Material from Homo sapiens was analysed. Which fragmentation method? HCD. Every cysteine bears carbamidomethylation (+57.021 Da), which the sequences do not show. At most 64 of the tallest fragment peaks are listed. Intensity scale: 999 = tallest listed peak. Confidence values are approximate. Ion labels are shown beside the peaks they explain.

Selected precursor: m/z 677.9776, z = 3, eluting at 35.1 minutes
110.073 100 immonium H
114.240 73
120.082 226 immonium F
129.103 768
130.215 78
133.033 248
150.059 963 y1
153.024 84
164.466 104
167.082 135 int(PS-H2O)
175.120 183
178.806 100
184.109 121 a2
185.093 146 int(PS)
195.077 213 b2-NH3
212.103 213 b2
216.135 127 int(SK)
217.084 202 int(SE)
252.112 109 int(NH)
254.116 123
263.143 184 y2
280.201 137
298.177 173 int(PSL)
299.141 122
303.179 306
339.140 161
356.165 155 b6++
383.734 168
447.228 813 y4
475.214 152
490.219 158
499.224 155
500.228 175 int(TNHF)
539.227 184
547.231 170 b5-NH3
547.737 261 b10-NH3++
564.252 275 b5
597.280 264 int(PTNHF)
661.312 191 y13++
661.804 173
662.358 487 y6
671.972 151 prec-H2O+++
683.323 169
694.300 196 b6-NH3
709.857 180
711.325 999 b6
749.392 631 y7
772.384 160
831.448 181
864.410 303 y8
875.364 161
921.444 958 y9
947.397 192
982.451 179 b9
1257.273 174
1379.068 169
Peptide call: NPTNHFPSSEGDSSKPSLM
Match probability: 99%
Molecular formula: C85H130N24O32S; Calculated monoisotopic mass: 2030.9004 Da; Precursor error: +5.2 ppm; Matched intensity: 65%; Bonds covered: 11 of 18; Measured neutral mass: 2030.911 Da; Order taken from the database: N1-P2, T3-H5, P7-S9, S14-K15, P16-S17